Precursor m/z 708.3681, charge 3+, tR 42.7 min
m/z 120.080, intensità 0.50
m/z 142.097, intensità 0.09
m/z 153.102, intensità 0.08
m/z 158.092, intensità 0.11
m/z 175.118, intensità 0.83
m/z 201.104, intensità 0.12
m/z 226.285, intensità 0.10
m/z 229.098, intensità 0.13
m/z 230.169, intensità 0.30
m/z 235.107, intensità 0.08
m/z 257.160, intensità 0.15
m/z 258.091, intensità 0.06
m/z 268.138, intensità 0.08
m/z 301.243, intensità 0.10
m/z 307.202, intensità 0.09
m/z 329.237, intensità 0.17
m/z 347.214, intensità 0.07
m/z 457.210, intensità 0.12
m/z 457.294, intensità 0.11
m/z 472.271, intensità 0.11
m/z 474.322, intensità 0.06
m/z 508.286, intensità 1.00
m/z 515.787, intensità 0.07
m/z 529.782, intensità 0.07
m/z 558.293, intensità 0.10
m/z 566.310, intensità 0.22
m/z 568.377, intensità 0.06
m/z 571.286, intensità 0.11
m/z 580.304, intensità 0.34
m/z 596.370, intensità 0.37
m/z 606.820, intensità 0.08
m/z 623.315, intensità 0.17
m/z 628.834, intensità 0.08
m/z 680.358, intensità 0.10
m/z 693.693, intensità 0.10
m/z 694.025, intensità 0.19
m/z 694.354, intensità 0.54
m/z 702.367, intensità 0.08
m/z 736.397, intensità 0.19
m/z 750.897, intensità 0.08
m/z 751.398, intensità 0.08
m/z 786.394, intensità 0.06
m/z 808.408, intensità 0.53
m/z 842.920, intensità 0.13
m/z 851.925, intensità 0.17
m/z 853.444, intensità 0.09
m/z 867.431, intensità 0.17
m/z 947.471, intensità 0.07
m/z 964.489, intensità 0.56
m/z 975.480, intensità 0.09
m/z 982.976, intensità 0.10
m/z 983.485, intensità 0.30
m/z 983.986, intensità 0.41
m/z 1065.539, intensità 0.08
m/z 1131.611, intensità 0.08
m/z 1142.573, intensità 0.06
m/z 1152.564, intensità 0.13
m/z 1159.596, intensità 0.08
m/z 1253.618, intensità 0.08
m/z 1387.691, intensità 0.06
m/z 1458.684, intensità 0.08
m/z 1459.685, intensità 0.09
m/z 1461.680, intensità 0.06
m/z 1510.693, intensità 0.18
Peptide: [TMT6plex]-VQRPC[Carbamidomethyl]TSTPMIDSFVR - very strong, 99%
Mods: a TMT 6/10/11-plex tag on the N-terminus and carbamidomethylation on C5 | Molecular formula: C88[13C]4H152N25[15N]O27S2 | Monoisotopic mass: 2122.0866 Da | Precursor error: -2.0 ppm | Source protein: Ubiquitin carboxyl-terminal hydrolase 10 (USP10, Q14694) | Species: Homo sapiens
Explained peaks:
- y1, 175.12
- y4, 508.29
- y5, 623.32
- y6, 736.40
- y7, 867.43
- y8, 964.49
- y9, 1065.54
- y10, 1152.56
- y11, 1253.62
- y13, 1510.69
- b1, 329.24
- b2, 457.29
- b3^2, 307.20
- b7^2, 529.78
- b8, 1159.60
- b8^2, 580.30
- b9^2, 628.83
- b10, 1387.69
- b10^2, 694.35
- b11^2, 750.90
- b12^2, 808.41
- b13^2, 851.93
- y1-17, 158.09
- y2-17, 257.16
- y8-17, 947.47
- b3-17, 596.37
- b4-17^2, 347.21
- b5-17, 853.44
- b8-17, 1142.57
- b13-18^2, 842.92
- a1, 301.24
- a8, 1131.61
- parent-18^3, 702.37
- internal PM-28, 201.10
- internal PM, 229.10
- internal SF, 235.11
- internal PC[Carbamidomethyl], 258.09
- internal PMID, 457.21
- imm(F), 120.08
- whole tag, 230.17
- b11^2+i, 751.40

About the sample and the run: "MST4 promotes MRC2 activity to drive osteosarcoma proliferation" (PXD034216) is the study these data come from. Species sampled: Homo sapiens. Peptides were generated by digestion with trypsin. Spectra from Orbitrap Fusion, fragmentation method HCD.